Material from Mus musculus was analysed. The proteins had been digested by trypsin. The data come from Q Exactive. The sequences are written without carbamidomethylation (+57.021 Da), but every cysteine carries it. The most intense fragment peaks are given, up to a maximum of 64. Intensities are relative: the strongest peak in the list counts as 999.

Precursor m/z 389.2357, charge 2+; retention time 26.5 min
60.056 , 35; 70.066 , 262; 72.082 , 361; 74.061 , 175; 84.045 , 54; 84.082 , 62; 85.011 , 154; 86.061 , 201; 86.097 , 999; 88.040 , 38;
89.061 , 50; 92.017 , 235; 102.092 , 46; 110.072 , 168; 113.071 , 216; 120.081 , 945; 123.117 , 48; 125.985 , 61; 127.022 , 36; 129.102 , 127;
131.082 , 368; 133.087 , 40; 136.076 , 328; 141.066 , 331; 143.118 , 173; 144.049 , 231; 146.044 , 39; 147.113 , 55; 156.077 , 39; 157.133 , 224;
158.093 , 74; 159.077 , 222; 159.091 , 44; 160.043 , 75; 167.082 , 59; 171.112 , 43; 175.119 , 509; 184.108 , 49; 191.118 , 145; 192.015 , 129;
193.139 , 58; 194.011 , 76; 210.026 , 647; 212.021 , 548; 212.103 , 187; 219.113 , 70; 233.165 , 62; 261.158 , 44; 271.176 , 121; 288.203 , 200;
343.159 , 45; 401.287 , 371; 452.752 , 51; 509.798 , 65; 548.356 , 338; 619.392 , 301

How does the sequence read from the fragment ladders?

At charge 2+, a precursor m/z of 389.2357 gives a neutral mass of 776.457 Da.

y series, C-terminal end first, starting from the mass of water plus a proton (19.018):
y1 175.119: +156.101 = R
y2 288.203: +113.084 = L/I
y3 401.287: +113.084 = L/I
y4 548.356: +147.069 = F
y5 619.392: +71.036 = A
Gap between the last y ion and the whole peptide (MH+): 158.07 = tentatively A + S, or G + T, order unknown

Together the steps give (158.07 Da)AFLLR, with each open stretch written as its mass. Any L could be I.

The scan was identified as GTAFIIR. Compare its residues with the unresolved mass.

- GT: calculated 158.069, observed 158.07
Total: 776.454 Da calculated, 776.457 Da from the precursor.

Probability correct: 0.99
Assigned peaks: 74.061 -> Imm-T; 86.097 -> Imm-L/I; 120.081 -> Imm-F; 131.082 -> a2; 141.066 -> b2-H2O; 158.093 -> y1-NH3; 159.077 -> b2; 175.119 -> y1; 191.118 -> internal AF-CO; 212.103 -> b3-H2O; 219.113 -> internal AF; 233.165 -> internal FI-CO; 261.158 -> internal FI; 271.176 -> y2-NH3; 288.203 -> y2; 401.287 -> y3; 548.356 -> y4; 619.392 -> y5